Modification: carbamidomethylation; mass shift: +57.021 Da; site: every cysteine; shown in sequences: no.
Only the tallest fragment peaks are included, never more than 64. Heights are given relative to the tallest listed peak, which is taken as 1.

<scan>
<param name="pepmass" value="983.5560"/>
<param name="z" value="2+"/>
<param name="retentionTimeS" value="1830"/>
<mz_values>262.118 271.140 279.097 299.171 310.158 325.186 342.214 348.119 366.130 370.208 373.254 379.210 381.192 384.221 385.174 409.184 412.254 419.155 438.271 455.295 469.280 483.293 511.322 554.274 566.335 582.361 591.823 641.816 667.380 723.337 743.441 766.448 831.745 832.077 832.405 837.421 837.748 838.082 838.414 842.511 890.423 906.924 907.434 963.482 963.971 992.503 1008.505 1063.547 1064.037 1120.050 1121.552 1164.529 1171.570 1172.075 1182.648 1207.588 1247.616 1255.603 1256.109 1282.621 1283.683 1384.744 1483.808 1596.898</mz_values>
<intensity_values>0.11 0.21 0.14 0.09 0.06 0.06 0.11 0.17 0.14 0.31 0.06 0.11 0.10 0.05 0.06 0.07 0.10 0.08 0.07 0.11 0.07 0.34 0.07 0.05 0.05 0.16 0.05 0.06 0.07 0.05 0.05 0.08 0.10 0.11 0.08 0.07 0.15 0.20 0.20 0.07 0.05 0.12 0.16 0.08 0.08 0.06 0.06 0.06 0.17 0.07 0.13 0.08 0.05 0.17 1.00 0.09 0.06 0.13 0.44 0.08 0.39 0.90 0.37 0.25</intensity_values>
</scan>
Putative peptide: AAGAVLVTTPQDVALADVVR, probability 0.90
Theoretical neutral mass: 1965.0895 Da
Error: +4.0 ppm
Share of listed intensity explained: 49%
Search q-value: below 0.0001
Observed mass: 1965.097 Da
Peak labels:
y3: 373.25
y7: 743.44
y8: 842.51
y11: 1182.65
y11++: 591.82
y12: 1283.68
y13: 1384.74
y14: 1483.81
y15: 1596.90
b4: 271.14
b5: 370.21
b6: 483.29
b7: 582.36
b9-H2O: 766.45
a5: 342.21
a6: 455.30
int. AGAV: 299.17

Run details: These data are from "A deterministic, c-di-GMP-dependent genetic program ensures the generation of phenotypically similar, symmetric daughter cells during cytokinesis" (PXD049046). Organism of origin: Myxococcus xanthus. The sample: material: cells; treatment: biotin 100 µM and cephalexin 35 µg/ml; time: 4 h; medium: 1% CTT liquid medium; extract: streptavidin enrichment of biotinylated proteins, on-bead tryptic digest. The peptides come from proteins digested with trypsin. Run on Orbitrap Exploris 480, fragmented with HCD.